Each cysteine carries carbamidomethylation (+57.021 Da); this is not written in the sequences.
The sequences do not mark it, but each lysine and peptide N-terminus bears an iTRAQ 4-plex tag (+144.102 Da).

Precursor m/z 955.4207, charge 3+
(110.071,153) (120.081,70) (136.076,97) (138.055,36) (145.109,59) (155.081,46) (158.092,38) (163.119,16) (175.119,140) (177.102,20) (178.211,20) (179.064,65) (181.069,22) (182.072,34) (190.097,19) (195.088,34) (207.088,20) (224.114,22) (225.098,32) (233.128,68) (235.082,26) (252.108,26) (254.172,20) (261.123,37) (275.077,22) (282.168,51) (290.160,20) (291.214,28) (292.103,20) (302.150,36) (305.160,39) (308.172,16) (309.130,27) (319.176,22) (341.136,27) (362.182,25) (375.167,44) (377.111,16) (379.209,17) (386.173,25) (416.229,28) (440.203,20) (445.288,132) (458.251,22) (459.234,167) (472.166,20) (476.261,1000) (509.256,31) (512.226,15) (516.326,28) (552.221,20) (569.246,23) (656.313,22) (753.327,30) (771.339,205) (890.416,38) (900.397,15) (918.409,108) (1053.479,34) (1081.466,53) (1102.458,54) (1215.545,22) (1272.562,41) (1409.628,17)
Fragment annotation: 175.119 = y1 | 379.209 = y3 | 476.261 = y4 | 1102.458 = y9 | 1215.545 = y10 | 1272.562 = y11 | 1409.628 = y12 | 282.168 = b1 | 656.313 = b5 | 771.339 = b6 | 386.173 = b6++ | 918.409 = b7 | 1081.466 = b8 | 158.092 = y1-NH3 | 305.160 = y2-NH3 | 362.182 = y3-NH3 | 458.251 = y4-H2O | 459.234 = y4-NH3 | 509.256 = b4-H2O | 753.327 = b6-H2O | 900.397 = b7-H2O | 254.172 = a1 | 890.416 = a7 | 1053.479 = a8 | 155.081 = PG internal | 195.088 = HG internal | 224.114 = NH-CO internal | 233.128 = YP-CO internal | 252.108 = NH internal | 261.123 = YP internal | 302.150 = PGF internal | 308.172 = HGI internal | 309.130 = NHG internal | 375.167 = PYN internal | 377.111 = TCD internal | 512.226 = PYNH internal | 569.246 = PYNHG internal | 110.071 = immonium H | 120.081 = immonium F | 136.076 = immonium Y | 145.109 = cleaved tag
Match: HSGTEDFYPYNHGISYTCDPGFR (prob. 99%)
PTMs: only the fixed ones; Elemental formula: C125[13C]3H174N33[15N]O40S; Calculated mass: 2863.2418 Da; Matched intensity: 81%; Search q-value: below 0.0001

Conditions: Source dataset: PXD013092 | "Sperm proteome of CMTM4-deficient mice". The sample comes from Mus musculus. Recorded for this sample: material: sperm; itraq mix: Cmtm4 knockout and wild type. Cleaved with trypsin. Instrument: Q Exactive.